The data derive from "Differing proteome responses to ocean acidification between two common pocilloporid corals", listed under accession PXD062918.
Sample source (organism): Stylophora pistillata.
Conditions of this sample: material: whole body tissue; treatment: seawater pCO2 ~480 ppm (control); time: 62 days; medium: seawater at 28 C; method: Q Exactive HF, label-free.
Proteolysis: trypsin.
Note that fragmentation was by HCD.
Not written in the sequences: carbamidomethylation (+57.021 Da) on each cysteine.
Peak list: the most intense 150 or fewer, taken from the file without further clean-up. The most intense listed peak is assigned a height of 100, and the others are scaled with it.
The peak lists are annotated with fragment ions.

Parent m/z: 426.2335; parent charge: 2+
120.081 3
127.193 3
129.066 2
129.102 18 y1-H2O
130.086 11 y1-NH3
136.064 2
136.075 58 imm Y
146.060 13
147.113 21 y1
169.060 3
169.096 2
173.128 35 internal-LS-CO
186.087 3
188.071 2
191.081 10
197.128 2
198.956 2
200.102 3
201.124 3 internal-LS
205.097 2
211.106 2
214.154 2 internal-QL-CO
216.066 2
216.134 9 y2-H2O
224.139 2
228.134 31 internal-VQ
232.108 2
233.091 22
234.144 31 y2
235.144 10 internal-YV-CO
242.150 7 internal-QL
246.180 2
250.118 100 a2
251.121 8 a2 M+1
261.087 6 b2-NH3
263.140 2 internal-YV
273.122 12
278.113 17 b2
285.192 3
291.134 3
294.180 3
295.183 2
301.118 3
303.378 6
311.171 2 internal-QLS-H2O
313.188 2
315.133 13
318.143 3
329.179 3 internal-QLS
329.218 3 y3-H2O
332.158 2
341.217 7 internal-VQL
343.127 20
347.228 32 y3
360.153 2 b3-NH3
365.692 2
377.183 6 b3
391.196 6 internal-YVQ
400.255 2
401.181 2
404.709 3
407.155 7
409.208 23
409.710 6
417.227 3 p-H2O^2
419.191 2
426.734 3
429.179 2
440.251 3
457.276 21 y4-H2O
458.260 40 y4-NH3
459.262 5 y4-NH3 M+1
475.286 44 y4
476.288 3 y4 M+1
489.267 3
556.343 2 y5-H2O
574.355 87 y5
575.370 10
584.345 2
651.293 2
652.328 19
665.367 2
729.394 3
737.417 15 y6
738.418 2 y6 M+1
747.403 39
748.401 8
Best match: NYVQLSK
Match probability: 0.99
Molecular formula: C38H62N10O12
Calculated monoisotopic mass: 850.4549 Da
Precursor error: -2.8 ppm
Explained intensity: 69%
Bonds covered: 6 of 6
Source protein: Choloylglycine hydrolase (cbh, A0A2B4RLB4)
Species: Stylophora pistillata
Residues the ladder does not order: none